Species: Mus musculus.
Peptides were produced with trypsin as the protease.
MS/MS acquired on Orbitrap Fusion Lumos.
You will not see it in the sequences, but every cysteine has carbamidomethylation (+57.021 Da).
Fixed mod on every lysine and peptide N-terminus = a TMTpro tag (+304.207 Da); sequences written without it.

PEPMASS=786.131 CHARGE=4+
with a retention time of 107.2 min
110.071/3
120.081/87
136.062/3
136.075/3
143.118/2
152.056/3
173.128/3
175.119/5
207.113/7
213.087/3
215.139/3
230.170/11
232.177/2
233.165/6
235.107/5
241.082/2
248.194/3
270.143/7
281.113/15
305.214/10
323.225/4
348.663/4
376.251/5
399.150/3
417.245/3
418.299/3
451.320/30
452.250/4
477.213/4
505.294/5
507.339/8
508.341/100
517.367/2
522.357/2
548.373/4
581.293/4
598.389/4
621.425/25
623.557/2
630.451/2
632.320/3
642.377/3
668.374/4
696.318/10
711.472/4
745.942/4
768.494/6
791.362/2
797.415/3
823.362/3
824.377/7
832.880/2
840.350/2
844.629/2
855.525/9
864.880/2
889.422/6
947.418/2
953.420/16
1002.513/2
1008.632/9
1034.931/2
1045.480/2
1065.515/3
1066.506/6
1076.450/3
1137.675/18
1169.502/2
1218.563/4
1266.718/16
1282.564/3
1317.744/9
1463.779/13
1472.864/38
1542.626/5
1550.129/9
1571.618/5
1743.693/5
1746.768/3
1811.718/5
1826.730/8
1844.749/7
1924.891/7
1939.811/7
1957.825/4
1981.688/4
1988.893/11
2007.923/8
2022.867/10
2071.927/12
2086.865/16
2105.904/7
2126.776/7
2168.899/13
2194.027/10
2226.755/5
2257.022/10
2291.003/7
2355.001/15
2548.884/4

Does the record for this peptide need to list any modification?
Yes, specifically oxidation on M1, oxidation on M7 and phosphorylation on S8.

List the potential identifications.
M(+15.99)EDQELM(+15.99)S(+79.97)PEHTLETVSFLGK 98%

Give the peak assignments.
508.341 -> y2; 120.081 -> F immonium; 451.320 -> y1; 621.425 -> y3; 2086.865 -> b14; 953.420 -> b5; 1988.893 -> b14-H3PO4; 305.214 -> intact tag; 2022.867 -> b14-CH4SO; 696.318 -> b3; 855.525 -> y5; 1826.730 -> b12-H2O; 1844.749 -> b12; 1939.811 -> b13-H2O; 824.377 -> b4; 207.113 -> int. SF-CO; 889.422 -> b5-CH4SO; 1066.506 -> b6; 768.494 -> y4; 1542.626 -> b10-CH4SO; 1743.693 -> b11; 235.107 -> int. SF; 1957.825 -> b13; 581.293 -> b2; 452.250 -> b1; 823.362 -> b11-H3PO4++; 1282.564 -> b8-H3PO4; 1746.768 -> b12-H3PO4; 110.071 -> H immonium; 632.320 -> b3-CH4SO; 215.139 -> int. TL; 1045.480 -> b15-H3PO4++; 1034.931 -> b14-H2O++; 1002.513 -> b6-CH4SO

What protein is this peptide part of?
Nestin (Nes, Q6P5H2), residues 616 to 636.

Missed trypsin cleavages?
Missed sites: 0.

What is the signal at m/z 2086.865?
Ion b14 is the peak at m/z 2086.865: the first 14 residues (MEDQELMSPEHTLE), charge 1+.

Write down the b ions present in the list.
b1, b2, b3, b4, b5, b6, b11, b12, b13 and b14.